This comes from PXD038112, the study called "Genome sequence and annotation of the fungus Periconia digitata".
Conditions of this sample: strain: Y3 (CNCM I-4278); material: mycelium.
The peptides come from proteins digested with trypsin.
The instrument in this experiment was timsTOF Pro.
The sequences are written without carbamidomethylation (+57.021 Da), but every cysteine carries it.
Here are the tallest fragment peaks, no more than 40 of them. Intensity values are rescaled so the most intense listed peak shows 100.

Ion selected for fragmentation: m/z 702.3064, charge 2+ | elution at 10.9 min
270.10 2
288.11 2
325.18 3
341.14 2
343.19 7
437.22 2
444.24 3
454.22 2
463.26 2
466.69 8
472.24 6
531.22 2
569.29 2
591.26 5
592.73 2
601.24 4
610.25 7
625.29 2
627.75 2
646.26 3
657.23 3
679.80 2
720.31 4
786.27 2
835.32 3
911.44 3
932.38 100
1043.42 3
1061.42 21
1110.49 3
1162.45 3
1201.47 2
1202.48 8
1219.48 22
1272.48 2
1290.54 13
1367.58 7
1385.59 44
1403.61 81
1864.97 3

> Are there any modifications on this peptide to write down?
Nope.

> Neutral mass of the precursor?
1402.598 Da, calculated as (m/z − 1.00728) × 2.

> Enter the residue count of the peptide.
13 residues.

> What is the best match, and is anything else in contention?
LAGTEPDEDAEEK
Chance of being right: 99%

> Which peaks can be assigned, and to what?
932.38	y8
1403.61	precursor
1219.48	y11
1061.42	y9
1290.54	y12
1202.48	y11-NH3
466.69	y8++
610.25	y11++
343.19	b4
472.24	b5
591.26	y5
601.24	y11-H2O++
720.31	y6
835.32	y7
1162.45	y10
444.24	a5
1043.42	y9-H2O
325.18	b4-H2O
288.11	int. GTE
270.10	int. GTE-H2O
1201.47	y11-H2O
454.22	b5-H2O
531.22	y9++
569.29	b6

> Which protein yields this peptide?
C-1-tetrahydrofolate synthase, cytoplasmic (PDIGIT_LOCUS15398, A0A9W4UXH0), residues 731 to 743.